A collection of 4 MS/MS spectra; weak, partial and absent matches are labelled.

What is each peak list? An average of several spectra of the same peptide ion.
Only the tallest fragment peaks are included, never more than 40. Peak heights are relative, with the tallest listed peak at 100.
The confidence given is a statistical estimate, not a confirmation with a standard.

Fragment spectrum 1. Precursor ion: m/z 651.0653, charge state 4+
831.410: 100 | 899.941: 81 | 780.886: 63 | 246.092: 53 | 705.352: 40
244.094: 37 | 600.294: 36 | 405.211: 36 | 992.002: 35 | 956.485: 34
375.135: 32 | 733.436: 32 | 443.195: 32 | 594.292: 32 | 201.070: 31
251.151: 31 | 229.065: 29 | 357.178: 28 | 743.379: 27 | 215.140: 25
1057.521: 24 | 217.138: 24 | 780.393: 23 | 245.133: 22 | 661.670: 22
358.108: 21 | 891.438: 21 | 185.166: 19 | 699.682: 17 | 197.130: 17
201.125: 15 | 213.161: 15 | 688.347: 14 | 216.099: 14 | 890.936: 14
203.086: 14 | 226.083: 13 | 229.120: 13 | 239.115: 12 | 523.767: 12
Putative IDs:
#1 MNELMALHTGQSLEQIERDTER [99%]
Matched intensity: 76%
Annotated peaks: 405.21 -> y3+; 523.77 -> y8++; 688.35 -> y11++; 780.89 -> y13++; 831.41 -> y14++; 899.94 -> y15++; 600.29 -> y15+++; 956.49 -> y16++; 992.00 -> y17++; 661.67 -> y17+++; 1057.52 -> y18++; 705.35 -> y18+++; 246.09 -> b2+; 375.14 -> b3+; 890.94 -> y15-H2O++; 229.07 -> b2-NH3+; 358.11 -> b3-NH3+; 201.13 -> SL internal; 203.09 -> MA internal; 216.10 -> QS internal; 217.14 -> LM-CO internal; 226.08 -> NE-H2O internal; 239.12 -> HT internal; 244.09 -> NE internal; 245.13 -> LM internal; 251.15 -> LH internal; 357.18 -> NEL internal; 891.44 -> y15-H2O++ M+1

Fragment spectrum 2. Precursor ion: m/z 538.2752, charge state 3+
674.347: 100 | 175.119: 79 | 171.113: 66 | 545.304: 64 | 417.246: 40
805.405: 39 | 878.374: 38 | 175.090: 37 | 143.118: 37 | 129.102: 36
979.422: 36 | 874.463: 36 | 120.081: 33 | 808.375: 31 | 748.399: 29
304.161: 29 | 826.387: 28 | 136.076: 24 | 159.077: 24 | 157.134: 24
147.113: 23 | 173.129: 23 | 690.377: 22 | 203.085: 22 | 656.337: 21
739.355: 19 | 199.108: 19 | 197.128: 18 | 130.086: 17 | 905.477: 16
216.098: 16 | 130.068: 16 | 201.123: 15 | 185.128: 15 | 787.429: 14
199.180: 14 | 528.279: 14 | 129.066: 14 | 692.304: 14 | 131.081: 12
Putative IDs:
#1 MALHTGQSLEQIER [99%]
Matched intensity: 57%
Annotated peaks: 175.12 -> y1+; 304.16 -> y2+; 417.25 -> y3+; 545.30 -> y4+; 674.35 -> y5+; 787.43 -> y6+; 874.46 -> y7+; 203.09 -> b2+; 739.36 -> b7+; 826.39 -> b8+; 528.28 -> y4-NH3+; 656.34 -> y5-H2O+; 808.38 -> b8-H2O+; 175.09 -> a2+; 131.08 -> TG-CO internal; 157.13 -> AL-CO internal; 159.08 -> TG internal; 173.13 -> SL-CO internal; 185.13 -> AL internal; 201.12 -> SL internal; 216.10 -> QS internal

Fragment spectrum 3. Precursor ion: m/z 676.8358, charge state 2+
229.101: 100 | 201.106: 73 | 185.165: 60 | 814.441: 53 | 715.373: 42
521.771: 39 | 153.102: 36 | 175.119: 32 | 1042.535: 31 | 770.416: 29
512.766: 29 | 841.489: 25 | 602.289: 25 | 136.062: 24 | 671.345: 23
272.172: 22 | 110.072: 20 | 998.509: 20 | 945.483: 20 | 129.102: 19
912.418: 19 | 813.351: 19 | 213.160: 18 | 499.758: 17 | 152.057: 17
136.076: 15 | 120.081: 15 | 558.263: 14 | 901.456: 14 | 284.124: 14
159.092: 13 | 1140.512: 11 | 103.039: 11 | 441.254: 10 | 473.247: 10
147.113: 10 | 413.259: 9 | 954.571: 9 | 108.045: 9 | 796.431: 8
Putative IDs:
#1 LVPMVIEQTS[Phospho]R [60%]
#2 LVPMVIEQT[Phospho]SR [35%]
Positional isomers that this scan does not fully resolve.
Annotated peaks, taking the likeliest candidate: 175.12 -> y1+; 813.35 -> y6+; 912.42 -> y7+; 1140.51 -> y9+; 213.16 -> b2+; 441.25 -> b4+; 473.25 -> y4-H3PO4+; 602.29 -> y5-H3PO4+; 715.37 -> y6-H3PO4+; 814.44 -> y7-H3PO4+; 945.48 -> y8-H3PO4+; 1042.54 -> y9-H3PO4+; 521.77 -> y9-H3PO4++; 185.17 -> a2+; 413.26 -> a4+

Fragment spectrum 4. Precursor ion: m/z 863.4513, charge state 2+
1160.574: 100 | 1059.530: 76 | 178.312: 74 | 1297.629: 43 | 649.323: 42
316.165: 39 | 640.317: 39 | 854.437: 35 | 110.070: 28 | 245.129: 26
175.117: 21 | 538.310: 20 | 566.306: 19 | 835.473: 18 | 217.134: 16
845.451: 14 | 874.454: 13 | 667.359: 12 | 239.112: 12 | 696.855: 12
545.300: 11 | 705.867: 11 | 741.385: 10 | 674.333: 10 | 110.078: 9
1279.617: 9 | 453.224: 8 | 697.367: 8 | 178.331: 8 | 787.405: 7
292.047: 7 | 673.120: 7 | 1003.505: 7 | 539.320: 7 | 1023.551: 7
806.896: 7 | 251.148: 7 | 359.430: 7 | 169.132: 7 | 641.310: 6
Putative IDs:
#1 LMALHTGQSLEQIER [99%]
Matched intensity: 78%
Annotated peaks: 175.12 -> y1+; 545.30 -> y4+; 674.33 -> y5+; 874.45 -> y7+; 1059.53 -> y9+; 1160.57 -> y10+; 1297.63 -> y11+; 649.32 -> y11++; 705.87 -> y12++; 741.39 -> y13++; 806.90 -> y14++; 245.13 -> b2+; 316.17 -> b3+; 566.31 -> b5+; 667.36 -> b6+; 1279.62 -> y11-H2O+; 640.32 -> y11-H2O++; 696.86 -> y12-H2O++; 217.13 -> a2+; 538.31 -> a5+; 854.44 -> parent-H2O++; 239.11 -> HT internal; 251.15 -> LH internal; 453.22 -> MALH internal; 110.07 -> Imm-H; 539.32 -> a5+ M+1; 697.37 -> y12-H2O++ M+1

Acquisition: The sample was prepared from Escherichia coli. Fragmentation was done with HCD.